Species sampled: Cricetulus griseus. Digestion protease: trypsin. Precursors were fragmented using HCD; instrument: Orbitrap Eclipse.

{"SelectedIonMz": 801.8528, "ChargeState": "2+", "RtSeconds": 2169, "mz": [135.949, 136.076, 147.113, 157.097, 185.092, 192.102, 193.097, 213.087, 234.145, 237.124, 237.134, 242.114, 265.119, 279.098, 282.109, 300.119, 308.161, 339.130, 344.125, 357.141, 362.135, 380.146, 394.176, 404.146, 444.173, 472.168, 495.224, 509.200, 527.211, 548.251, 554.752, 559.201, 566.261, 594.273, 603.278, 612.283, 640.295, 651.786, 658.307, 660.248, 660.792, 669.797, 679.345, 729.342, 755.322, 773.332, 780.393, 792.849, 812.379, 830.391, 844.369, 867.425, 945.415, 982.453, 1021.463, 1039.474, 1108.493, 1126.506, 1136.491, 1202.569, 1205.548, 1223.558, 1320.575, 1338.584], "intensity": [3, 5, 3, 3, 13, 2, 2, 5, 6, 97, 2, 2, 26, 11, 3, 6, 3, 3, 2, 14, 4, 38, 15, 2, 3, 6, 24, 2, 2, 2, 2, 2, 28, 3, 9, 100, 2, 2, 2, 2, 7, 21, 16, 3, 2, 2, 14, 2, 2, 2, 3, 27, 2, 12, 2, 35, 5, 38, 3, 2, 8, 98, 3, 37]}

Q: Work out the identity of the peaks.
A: y1 +K 147.113, y2 +S 234.145, y3 +C[Carbamidomethyl] 394.176, y4 +T 495.224, y5 +A 566.261, y6 +L 679.345, y7 +T 780.393, y8 +S 867.425, y9 +D 982.453, y10 +G 1039.474, y11 +S 1126.506, y12 +P 1223.558, y12++ 612.283, y13 +D 1338.584, y13++ 669.797, b2 +TY 265.119, b3 +D 380.146, y5-H2O 548.251, y10-H2O 1021.463, y11-H2O++ 554.752, y12-H2O 1205.548, y12-H2O++ 603.278, y13-H2O 1320.575, y13-H2O++ 660.792, b3-H2O 362.135, a2 237.124, p-H2O++ 792.849, int PS-CO 157.097, int PS 185.092, int DP 213.087, int PSG 242.114, int YD 279.098, int DPS-H2O 282.109, int DPS 300.119, int DPSG 357.141, int PSGDS 444.173, imm. Y 136.076

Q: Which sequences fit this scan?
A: TYDPSGDSTLATC[Carbamidomethyl]SK
Confidence: 99%
Could also be: none

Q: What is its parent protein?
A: Nucleolar protein 58 (Nop58, A0A8C2MFF6), residues 427 to 441 (shared; other genes: 1).

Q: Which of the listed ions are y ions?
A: y1, y2, y3, y4, y5, y6, y7, y8, y9, y10, y11, y12 and y13.

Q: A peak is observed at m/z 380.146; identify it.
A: The signal at m/z 380.146 corresponds to b3, namely the first 3 residues (TYD), charge 1+.